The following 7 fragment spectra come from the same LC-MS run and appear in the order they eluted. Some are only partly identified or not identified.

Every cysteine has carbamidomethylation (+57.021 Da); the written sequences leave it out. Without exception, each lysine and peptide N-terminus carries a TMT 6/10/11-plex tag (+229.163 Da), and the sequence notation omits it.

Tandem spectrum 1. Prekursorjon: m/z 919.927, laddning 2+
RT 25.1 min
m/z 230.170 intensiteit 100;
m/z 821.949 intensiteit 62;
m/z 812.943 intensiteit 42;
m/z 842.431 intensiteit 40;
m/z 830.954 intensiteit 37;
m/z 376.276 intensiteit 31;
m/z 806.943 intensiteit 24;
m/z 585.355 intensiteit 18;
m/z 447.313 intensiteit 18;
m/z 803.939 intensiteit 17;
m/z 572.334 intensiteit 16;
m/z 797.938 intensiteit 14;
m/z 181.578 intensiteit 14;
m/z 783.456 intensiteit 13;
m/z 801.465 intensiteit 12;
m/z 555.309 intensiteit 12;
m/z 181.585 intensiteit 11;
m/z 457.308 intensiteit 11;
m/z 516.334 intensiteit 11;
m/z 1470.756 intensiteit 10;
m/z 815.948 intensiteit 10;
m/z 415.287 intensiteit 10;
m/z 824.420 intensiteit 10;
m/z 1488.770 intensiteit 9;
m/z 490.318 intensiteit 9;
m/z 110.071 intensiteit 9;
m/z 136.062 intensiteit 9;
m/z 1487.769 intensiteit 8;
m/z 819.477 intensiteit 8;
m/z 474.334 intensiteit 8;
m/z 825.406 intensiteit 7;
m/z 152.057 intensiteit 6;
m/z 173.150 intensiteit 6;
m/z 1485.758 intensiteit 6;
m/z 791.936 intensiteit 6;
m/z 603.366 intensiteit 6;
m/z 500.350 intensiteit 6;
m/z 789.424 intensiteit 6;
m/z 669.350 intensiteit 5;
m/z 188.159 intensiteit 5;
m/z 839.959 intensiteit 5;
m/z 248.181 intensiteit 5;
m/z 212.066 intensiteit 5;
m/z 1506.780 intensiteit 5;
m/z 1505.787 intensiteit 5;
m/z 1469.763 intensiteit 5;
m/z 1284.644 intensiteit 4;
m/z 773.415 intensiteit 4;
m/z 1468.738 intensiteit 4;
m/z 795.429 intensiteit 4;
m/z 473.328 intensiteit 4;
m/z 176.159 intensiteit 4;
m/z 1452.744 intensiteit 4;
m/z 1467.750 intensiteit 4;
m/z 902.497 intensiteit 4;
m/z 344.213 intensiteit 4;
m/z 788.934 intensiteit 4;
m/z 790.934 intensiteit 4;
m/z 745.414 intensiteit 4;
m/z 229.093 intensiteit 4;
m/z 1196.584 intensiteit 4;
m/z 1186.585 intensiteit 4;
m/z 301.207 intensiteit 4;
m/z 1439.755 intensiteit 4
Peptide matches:
1. ARDGGSS[+79.9663]PTSS[+79.9663]AK (confidence 0.85)
2. ARDGGSS[+79.9663]PTS[+79.9663]SAK (confidence 0.10)
Identified fragments for the leading candidate: 376.28 -> y1, 447.31 -> y2, 301.21 -> b1, 457.31 -> b2, 572.33 -> b3, 773.42 -> b6, 516.33 -> y3-H3PO4, 603.37 -> y4-H3PO4, 801.47 -> y6-H3PO4, 555.31 -> b3-NH3, 669.35 -> b5-NH3, 842.43 -> b7-H3PO4, 745.41 -> a6, 230.17 -> whole tag

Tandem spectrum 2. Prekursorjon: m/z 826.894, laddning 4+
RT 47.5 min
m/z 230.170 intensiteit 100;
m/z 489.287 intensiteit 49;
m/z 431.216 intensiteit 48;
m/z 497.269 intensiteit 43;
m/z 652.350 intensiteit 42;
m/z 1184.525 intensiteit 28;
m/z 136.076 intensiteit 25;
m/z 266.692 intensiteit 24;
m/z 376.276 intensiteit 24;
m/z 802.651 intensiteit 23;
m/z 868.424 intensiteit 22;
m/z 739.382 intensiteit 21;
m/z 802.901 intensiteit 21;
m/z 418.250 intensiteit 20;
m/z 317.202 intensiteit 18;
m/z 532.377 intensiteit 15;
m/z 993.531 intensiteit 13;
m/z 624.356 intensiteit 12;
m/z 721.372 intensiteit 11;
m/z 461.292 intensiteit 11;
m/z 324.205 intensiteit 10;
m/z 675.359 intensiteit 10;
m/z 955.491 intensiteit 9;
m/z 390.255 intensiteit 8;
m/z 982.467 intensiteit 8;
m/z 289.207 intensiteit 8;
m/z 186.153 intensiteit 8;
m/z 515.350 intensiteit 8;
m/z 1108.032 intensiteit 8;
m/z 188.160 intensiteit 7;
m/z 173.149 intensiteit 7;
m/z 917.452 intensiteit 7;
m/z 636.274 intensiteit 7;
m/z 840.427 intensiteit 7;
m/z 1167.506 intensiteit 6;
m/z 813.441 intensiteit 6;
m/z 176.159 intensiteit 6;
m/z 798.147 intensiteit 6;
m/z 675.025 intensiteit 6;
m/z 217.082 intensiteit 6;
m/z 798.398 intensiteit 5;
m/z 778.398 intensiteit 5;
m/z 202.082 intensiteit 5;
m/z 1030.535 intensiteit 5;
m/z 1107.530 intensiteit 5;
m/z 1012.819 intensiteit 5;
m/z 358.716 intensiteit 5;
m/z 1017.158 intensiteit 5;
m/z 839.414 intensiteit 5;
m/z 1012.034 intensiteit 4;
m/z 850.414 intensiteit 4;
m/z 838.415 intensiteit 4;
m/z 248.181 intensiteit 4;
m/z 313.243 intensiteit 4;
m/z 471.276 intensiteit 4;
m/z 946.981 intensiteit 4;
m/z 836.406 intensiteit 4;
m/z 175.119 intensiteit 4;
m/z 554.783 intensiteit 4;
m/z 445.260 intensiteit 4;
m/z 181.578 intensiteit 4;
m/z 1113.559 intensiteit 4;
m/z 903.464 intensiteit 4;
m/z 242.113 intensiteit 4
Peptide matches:
1. STAYSENSDISNNKEDYNS[+79.9663]DRK (confidence 0.99)
Identified fragments: 376.28 -> y1, 532.38 -> y2, 266.69 -> y2^2, 324.21 -> y3^2, 317.20 -> b1, 418.25 -> b2, 489.29 -> b3, 652.35 -> b4, 739.38 -> b5, 868.42 -> b6, 982.47 -> b7, 1184.53 -> b9, 1107.53 -> b16^2, 515.35 -> y2-NH3, 358.72 -> y4-H3PO4^2, 993.53 -> y6-H3PO4, 497.27 -> y6-H3PO4^2, 554.78 -> y7-H3PO4^2, 838.42 -> y9-NH3^2, 955.49 -> y12-H3PO4^2, 1012.03 -> y13-H3PO4^2, 471.28 -> b3-H2O, 721.37 -> b5-H2O, 850.41 -> b6-H2O, 1167.51 -> b9-NH3, 289.21 -> a1, 390.26 -> a2, 461.29 -> a3, 624.36 -> a4, 840.43 -> a6, 202.08 -> NS internal, 217.08 -> SE internal, 136.08 -> imm(Y), 230.17 -> whole tag, 1108.03 -> b16^2+i

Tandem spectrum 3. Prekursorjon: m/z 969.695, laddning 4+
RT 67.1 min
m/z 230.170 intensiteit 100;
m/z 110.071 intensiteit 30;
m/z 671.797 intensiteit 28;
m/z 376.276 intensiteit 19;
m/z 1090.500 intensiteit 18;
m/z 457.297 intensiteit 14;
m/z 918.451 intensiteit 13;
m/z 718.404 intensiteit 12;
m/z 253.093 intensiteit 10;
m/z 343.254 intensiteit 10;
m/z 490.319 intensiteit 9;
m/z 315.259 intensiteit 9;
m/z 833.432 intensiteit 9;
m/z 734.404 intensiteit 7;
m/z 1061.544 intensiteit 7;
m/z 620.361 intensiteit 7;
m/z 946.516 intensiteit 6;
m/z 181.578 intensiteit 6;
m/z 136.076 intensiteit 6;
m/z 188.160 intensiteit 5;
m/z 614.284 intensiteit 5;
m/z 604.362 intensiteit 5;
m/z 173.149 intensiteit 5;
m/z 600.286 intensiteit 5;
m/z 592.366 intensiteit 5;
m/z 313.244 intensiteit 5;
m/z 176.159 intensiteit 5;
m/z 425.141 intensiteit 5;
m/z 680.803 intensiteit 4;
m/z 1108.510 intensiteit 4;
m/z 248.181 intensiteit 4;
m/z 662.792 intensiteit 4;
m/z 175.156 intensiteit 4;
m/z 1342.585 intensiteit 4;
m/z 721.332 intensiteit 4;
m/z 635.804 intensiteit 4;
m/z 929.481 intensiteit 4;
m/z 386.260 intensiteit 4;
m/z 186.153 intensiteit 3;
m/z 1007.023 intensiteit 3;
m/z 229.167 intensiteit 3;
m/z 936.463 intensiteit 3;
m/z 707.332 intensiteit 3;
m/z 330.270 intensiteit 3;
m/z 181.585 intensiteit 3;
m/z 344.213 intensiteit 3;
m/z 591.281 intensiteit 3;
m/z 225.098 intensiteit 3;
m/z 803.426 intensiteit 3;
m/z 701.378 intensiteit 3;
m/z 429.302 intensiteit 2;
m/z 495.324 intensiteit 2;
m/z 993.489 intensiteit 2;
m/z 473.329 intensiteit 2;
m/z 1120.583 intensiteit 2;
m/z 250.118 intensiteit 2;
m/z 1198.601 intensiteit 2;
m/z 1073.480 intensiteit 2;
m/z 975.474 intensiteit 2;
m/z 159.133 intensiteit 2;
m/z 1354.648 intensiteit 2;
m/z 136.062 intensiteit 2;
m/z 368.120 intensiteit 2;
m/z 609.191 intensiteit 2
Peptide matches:
1. INYNS[+79.9663]DGDHDVVQHKYS[+79.9663]SHDIDNNNK (confidence 0.45)
2. INYNS[+79.9663]DGDHDVVQHKYSS[+79.9663]HDIDNNNK (confidence 0.40)
3. INYNS[+79.9663]DGDHDVVQHKY[+79.9663]SSHDIDNNNK (confidence 0.10)
Identified fragments for the leading candidate: 376.28 -> y1, 490.32 -> y2, 604.36 -> y3, 718.40 -> y4, 833.43 -> y5, 946.52 -> y6, 1061.54 -> y7, 1198.60 -> y8, 343.25 -> b1, 457.30 -> b2, 620.36 -> b3, 734.40 -> b4, 701.38 -> y4-NH3, 929.48 -> y6-NH3, 1354.65 -> y10-H3PO4, 803.43 -> b5-H3PO4, 918.45 -> b6-H3PO4, 975.47 -> b7-H3PO4, 1090.50 -> b8-H3PO4, 614.28 -> b9-H3PO4^2, 1342.59 -> b10-H3PO4, 671.80 -> b10-H3PO4^2, 721.33 -> b11-H3PO4^2, 315.26 -> a1, 429.30 -> a2, 592.37 -> a3, 225.10 -> SH internal, 253.09 -> DH internal, 368.12 -> DHD internal, 425.14 -> DGDH internal, 495.32 -> HK internal, 110.07 -> imm(H), 136.08 -> imm(Y), 230.17 -> whole tag

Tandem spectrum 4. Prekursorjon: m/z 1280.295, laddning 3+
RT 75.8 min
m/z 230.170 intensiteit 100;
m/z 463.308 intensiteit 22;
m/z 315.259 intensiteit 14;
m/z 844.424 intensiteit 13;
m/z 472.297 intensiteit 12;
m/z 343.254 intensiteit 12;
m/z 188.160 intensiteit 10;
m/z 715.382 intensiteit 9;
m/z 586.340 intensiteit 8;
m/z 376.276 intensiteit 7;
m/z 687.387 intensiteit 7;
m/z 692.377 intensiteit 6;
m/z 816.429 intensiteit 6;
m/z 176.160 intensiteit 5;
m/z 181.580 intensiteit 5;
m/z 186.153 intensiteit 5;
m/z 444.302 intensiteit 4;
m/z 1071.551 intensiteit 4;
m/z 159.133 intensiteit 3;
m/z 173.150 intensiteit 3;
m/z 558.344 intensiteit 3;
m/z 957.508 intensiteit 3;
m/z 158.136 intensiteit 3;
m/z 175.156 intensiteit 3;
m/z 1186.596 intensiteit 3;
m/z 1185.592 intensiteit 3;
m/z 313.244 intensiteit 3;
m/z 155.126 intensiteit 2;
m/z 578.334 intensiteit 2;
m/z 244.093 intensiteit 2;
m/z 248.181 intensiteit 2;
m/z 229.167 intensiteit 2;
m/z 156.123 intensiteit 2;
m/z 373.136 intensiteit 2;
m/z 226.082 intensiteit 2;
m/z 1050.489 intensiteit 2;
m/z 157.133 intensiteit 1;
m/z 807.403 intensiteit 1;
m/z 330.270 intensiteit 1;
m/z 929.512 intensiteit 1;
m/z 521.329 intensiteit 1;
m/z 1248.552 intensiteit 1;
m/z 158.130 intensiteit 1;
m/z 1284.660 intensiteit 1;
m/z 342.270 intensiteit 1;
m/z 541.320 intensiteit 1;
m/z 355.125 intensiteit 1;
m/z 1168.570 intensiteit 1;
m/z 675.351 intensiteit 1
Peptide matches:
1. IENEELNNVESDKYKS[+79.9663]ENEDNDSK (confidence 0.70)
2. IENEELNNVES[+79.9663]DKYKSENEDNDSK (confidence 0.15)
3. IENEELNNVESDKY[+79.9663]KSENEDNDSK (confidence 0.10)
Identified fragments for the leading candidate: 376.28 -> y1, 463.31 -> y2, 578.33 -> y3, 692.38 -> y4, 807.40 -> y5, 1050.49 -> y7, 343.25 -> b1, 472.30 -> b2, 586.34 -> b3, 715.38 -> b4, 844.42 -> b5, 957.51 -> b6, 1071.55 -> b7, 1185.59 -> b8, 1284.66 -> b9, 675.35 -> y4-NH3, 1248.55 -> y9-H3PO4, 1168.57 -> b8-NH3, 315.26 -> a1, 444.30 -> a2, 558.34 -> a3, 687.39 -> a4, 816.43 -> a5, 929.51 -> a6, 226.08 -> EN-H2O internal, 244.09 -> EN internal, 355.13 -> ENE-H2O internal, 373.14 -> ENE internal, 521.33 -> KY internal, 230.17 -> whole tag, 1186.60 -> b8+i

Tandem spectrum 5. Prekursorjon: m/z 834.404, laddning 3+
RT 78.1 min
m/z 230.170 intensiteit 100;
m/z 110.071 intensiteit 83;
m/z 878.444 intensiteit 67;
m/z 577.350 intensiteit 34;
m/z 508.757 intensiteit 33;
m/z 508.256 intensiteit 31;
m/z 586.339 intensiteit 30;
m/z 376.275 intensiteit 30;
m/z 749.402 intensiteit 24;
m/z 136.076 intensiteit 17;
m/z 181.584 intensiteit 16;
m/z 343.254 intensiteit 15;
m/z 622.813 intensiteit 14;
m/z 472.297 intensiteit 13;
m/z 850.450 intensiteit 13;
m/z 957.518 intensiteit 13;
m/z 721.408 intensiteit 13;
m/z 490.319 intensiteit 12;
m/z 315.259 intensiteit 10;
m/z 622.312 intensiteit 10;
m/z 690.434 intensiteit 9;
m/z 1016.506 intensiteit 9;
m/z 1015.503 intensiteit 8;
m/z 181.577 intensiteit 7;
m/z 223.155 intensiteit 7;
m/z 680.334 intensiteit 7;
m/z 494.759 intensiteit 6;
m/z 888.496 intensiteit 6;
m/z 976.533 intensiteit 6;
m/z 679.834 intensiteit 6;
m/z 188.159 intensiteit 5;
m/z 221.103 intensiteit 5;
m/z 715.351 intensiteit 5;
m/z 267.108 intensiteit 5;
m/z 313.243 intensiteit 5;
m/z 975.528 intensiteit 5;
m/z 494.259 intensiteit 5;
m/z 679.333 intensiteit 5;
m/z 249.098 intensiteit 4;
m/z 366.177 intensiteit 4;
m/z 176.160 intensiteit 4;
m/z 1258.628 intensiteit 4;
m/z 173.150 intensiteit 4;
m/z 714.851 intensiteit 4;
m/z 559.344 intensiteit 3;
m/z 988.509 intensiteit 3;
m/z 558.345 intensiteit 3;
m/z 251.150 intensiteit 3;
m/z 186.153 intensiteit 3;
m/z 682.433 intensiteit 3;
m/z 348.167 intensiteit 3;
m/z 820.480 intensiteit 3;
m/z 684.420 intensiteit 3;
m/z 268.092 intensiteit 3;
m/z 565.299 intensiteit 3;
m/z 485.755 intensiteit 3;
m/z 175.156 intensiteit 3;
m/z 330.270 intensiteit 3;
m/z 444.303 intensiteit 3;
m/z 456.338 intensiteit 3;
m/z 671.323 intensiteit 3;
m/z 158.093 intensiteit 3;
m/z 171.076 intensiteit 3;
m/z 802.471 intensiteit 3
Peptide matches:
1. IENYEHIDNASS[+79.9663]EISNK (confidence 0.80)
2. IENYEHIDNAS[+79.9663]SEISNK (confidence 0.20)
Identified fragments for the leading candidate: 376.28 -> y1, 490.32 -> y2, 577.35 -> y3, 690.43 -> y4, 343.25 -> b1, 472.30 -> b2, 586.34 -> b3, 749.40 -> b4, 878.44 -> b5, 1015.50 -> b6, 508.26 -> b6^2, 622.31 -> b8^2, 679.33 -> b9^2, 714.85 -> b10^2, 559.34 -> y3-H2O, 888.50 -> y6-H3PO4, 975.53 -> y7-H3PO4, 315.26 -> a1, 444.30 -> a2, 558.35 -> a3, 721.41 -> a4, 850.45 -> a5, 223.16 -> HI-CO internal, 249.10 -> EH-H2O internal, 251.15 -> HI internal, 267.11 -> EH internal, 366.18 -> HID internal, 110.07 -> imm(H), 136.08 -> imm(Y), 230.17 -> whole tag, 508.76 -> b6^2+i, 622.81 -> b8^2+i, 679.83 -> b9^2+i, 680.33 -> b9^2+2i, 715.35 -> b10^2+i, 1016.51 -> b6+i

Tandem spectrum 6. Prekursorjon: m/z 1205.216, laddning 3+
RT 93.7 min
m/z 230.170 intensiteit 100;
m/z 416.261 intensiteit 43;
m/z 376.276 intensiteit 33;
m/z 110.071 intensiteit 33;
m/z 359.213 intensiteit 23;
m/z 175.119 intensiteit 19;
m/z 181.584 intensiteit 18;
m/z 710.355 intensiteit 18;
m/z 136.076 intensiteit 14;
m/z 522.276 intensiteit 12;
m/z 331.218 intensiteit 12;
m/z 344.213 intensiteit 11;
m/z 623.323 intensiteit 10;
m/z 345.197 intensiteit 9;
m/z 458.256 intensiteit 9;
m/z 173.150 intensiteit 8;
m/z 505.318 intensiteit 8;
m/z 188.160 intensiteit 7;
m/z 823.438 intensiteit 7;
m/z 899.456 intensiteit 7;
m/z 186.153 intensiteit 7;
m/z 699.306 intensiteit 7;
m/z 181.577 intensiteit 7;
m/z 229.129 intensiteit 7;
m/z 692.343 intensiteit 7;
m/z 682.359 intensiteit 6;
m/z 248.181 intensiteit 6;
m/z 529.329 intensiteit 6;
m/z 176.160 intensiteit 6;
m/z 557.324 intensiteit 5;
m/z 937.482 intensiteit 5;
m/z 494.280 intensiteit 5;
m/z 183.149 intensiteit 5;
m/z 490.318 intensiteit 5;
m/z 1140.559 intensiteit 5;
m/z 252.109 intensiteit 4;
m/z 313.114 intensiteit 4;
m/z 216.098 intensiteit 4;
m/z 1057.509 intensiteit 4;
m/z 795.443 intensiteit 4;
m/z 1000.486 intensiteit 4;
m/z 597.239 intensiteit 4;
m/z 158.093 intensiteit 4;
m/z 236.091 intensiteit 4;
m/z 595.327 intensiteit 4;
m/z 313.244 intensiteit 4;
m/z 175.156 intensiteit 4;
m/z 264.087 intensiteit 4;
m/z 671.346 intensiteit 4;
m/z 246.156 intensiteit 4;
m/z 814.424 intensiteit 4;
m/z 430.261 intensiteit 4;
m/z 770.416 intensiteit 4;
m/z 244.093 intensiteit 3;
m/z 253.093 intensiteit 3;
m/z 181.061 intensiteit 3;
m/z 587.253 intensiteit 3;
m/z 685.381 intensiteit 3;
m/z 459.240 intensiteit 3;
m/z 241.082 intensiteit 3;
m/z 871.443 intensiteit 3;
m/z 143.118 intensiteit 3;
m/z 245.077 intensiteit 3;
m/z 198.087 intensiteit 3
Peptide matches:
1. EYTSINTNNSSSVPLGRGES[+79.9663]VDEVAS[+79.9663]DGIAR (confidence 0.25)
2. EYTSINT[+79.9663]NNSSSVPLGRGESVDEVAS[+79.9663]DGIAR (confidence 0.20)
3. EYTSINTNNS[+79.9663]SSVPLGRGESVDEVAS[+79.9663]DGIAR (confidence 0.15)
4. EYTSINTNNSSS[+79.9663]VPLGRGESVDEVAS[+79.9663]DGIAR (confidence 0.15)
Identified fragments for the leading candidate: 175.12 -> y1, 246.16 -> y2, 416.26 -> y4, 359.21 -> b1, 522.28 -> b2, 623.32 -> b3, 710.36 -> b4, 823.44 -> b5, 937.48 -> b6, 158.09 -> y1-NH3, 229.13 -> y2-NH3, 671.35 -> y7-H3PO4, 770.42 -> y8-H3PO4, 899.46 -> y9-H3PO4, 692.34 -> b4-H2O, 331.22 -> a1, 494.28 -> a2, 595.33 -> a3, 682.36 -> a4, 795.44 -> a5, 136.08 -> imm(Y), 230.17 -> whole tag

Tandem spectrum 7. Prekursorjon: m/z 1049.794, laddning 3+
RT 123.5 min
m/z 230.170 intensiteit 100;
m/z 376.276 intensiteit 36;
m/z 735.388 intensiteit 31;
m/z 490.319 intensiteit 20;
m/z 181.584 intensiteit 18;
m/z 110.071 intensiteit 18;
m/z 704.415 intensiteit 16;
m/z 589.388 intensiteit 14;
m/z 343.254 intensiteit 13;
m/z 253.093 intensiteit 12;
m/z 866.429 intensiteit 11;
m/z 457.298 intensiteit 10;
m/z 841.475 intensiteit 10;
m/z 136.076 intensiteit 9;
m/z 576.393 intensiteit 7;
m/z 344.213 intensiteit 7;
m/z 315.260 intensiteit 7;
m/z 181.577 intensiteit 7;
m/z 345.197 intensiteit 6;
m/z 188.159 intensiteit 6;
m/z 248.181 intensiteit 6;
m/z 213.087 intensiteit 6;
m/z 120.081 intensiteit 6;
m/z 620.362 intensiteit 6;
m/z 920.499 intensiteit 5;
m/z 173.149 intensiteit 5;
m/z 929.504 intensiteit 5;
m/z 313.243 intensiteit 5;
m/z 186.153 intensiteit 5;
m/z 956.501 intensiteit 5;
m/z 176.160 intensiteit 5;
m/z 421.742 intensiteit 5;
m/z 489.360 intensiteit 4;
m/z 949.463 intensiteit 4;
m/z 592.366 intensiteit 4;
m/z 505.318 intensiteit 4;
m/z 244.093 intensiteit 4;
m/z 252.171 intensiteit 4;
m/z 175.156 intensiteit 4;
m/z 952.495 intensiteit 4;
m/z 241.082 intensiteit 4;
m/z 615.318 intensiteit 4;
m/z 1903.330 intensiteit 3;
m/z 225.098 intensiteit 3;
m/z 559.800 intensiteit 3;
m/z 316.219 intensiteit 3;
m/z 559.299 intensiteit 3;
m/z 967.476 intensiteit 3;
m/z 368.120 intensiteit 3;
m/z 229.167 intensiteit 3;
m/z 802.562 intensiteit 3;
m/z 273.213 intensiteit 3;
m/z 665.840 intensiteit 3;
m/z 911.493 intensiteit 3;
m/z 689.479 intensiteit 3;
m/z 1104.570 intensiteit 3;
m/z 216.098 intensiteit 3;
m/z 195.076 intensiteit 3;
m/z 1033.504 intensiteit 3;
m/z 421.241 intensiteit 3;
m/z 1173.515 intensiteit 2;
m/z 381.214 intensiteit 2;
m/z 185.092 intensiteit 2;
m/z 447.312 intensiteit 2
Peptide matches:
1. LNYDMTT[+79.9663]ITEET[+79.9663]NEFDHDVNK (confidence 0.35)
2. LNYDMTT[+79.9663]IT[+79.9663]EETNEFDHDVNK (confidence 0.30)
3. LNYDMTTIT[+79.9663]EET[+79.9663]NEFDHDVNK (confidence 0.20)
Identified fragments for the leading candidate: 376.28 -> y1, 490.32 -> y2, 589.39 -> y3, 704.42 -> y4, 841.48 -> y5, 421.24 -> y5^2, 956.50 -> y6, 343.25 -> b1, 457.30 -> b2, 620.36 -> b3, 735.39 -> b4, 866.43 -> b5, 967.48 -> b6, 949.46 -> b6-H2O, 315.26 -> a1, 592.37 -> a3, 216.10 -> NE-CO internal, 225.10 -> DH-CO internal, 244.09 -> NE internal, 253.09 -> DH internal, 368.12 -> DHD internal, 110.07 -> imm(H), 120.08 -> imm(F), 136.08 -> imm(Y), 230.17 -> whole tag

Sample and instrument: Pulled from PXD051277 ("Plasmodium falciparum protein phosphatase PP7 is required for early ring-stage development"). Material from Plasmodium falciparum 3D7 was analysed. Sample conditions: strain: 3D7 DiCre PP7-HA:loxP; material: schizonts (saponin-lysed parasite pellet); medium: RPMI 1640 with Albumax II in human erythrocytes; extract: SMOAC phosphopeptide enrichment, basic reversed-phase fractionation; tmt channels: vehicle (DMSO) vs rapamycin-induced PP7 disruption, 5 each; fraction: fraction 4. The sample was digested using trypsin. Acquisition: HCD on Orbitrap Eclipse.